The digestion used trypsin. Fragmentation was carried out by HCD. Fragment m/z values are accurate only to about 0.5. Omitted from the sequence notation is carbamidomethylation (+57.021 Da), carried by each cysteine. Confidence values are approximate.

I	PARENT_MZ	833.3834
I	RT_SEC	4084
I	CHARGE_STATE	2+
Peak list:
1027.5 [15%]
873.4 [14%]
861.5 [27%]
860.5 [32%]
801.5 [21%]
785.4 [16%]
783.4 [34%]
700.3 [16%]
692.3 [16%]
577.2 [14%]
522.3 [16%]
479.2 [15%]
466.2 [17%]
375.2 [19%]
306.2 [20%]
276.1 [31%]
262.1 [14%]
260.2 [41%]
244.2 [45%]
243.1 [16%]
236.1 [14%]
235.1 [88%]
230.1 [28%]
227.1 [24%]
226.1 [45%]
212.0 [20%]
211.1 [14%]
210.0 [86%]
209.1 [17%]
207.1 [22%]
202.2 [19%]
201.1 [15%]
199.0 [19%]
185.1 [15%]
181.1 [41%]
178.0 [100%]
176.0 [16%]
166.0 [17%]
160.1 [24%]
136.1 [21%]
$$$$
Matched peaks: 260.2 y2; 375.2 y3; 522.3 y4; 479.2 b4; 873.4 b7; 243.1 y2-NH3; 692.3 b6-H2O; 1027.5 b9-H2O; 136.1 Y immonium
Assignment: EDPHACYATVFDKL (90%)
Modified residues: only the fixed ones
Elemental formula: C74H108N18O24S
Precursor error: +1.1 ppm
Backbone bonds with an ion: 5 of 13
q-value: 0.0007
Precursor neutral mass: 1664.752 Da
Specificity: one end was not made by the enzyme